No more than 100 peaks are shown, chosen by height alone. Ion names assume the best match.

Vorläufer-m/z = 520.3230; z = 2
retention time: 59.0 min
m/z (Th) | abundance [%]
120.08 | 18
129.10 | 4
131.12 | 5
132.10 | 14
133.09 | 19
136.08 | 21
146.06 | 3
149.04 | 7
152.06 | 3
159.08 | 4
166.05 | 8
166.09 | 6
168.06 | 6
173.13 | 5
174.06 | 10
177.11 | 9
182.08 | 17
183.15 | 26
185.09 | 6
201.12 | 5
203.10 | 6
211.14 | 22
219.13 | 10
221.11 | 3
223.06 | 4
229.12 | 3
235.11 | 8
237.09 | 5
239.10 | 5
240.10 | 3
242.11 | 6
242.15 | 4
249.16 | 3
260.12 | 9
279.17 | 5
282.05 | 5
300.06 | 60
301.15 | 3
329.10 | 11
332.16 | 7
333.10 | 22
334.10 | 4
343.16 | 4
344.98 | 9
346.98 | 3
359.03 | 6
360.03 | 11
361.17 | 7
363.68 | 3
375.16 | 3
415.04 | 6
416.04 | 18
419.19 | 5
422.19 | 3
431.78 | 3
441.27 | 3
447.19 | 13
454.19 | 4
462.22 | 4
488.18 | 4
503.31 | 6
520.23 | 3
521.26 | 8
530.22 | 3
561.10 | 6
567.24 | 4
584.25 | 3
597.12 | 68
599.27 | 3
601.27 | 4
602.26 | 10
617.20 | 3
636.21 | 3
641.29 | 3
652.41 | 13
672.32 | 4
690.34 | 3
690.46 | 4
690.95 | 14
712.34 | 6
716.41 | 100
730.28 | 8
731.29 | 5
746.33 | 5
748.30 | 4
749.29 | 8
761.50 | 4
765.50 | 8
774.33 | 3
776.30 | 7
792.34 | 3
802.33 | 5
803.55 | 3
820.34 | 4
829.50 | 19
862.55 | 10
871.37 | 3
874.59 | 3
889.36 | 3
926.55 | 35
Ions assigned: 716.41 y6; 926.55 y8; 183.15 a2; 211.14 b2; 829.50 y7; 652.41 y6-CH4SO; 862.55 y8-CH4SO; 765.50 y7-CH4SO; 166.05 y1; 237.09 y2; 690.46 b6; 803.55 b7; 874.59 b8
Proposed peptides:
#1 IPLPRLLAM[+15.9949] (0.99)
Mods: oxidation on M9 | Formula: C48H86N12O11S | Error: +5.3 ppm | Source protein: Nucleolar pre-ribosomal-associated protein 1 (URB1, O60287) | Protein's organism: Homo sapiens | Measured neutral mass: 1038.631 Da

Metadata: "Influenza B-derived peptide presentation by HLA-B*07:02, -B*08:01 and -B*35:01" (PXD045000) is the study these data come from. Sample: Homo sapiens. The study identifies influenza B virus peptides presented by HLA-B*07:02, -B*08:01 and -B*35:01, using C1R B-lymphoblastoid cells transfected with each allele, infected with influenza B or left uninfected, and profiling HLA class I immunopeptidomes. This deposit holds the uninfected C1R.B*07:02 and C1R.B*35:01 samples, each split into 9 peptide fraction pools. Conditions of this sample: strain: C1R.B*35:01; material: B-lymphoblastoid cells; genotype: transfected with HLA-B*35:01; treatment: uninfected; extract: HLA class I peptides immunopurified with W6/32 antibody; fraction: pool 2. These peptides were analyzed without prior protease digestion. Which instrument? Q Exactive.